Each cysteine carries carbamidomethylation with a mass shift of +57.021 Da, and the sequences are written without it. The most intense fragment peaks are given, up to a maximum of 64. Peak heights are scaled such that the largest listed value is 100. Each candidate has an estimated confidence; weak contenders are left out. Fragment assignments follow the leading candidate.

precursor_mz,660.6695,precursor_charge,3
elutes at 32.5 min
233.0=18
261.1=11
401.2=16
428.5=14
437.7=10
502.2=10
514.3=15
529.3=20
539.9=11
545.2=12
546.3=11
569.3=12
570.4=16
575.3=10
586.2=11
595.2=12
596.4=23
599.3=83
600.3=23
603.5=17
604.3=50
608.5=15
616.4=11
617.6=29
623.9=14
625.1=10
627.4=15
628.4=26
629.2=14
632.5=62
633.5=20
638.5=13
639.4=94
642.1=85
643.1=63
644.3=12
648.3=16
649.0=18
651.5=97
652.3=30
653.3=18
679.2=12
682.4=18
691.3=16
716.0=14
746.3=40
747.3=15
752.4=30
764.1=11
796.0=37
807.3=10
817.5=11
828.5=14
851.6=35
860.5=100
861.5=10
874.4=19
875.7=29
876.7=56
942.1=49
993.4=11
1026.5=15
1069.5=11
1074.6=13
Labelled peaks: y3 +IIR (401.2); y4 +T (502.2); y5 +P (599.3); y6 +M[Oxidation] (746.3); y7 +Q (874.4); y9 +SI (1074.6); y11++ +KV (651.5); y12++ +E (716.0); y13++ +C (796.0); y14++ +E (860.5); y15++ +Y (942.1); b2 +PY (261.1); b5 +ECE (679.2); b6 +K (807.3); b8 +VS (993.4); b10++ +IQ (617.6); b11++ +M[Oxidation] (691.3); a2 (233.0); y5 isotope (600.3); y6 isotope (747.3)
Plausible peptides:
1. PYECEKVSIQM[Oxidation]PTIIR (very strong, 99%)
Calculated monoisotopic mass: 1978.9856 Da | Precursor mass error: +0.5 ppm | Explained intensity: 38% | Cleavages seen: 13 of 15 | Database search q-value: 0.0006 | Neutral mass: 1978.987 Da

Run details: Experimental condition: run type: standard; material: synthetic tryptic peptide pool. Setup: Orbitrap Fusion ETD, CID. The fragment scans are low resolution (about ±0.5 m/z). No biological sample was used; the peptides were synthesised.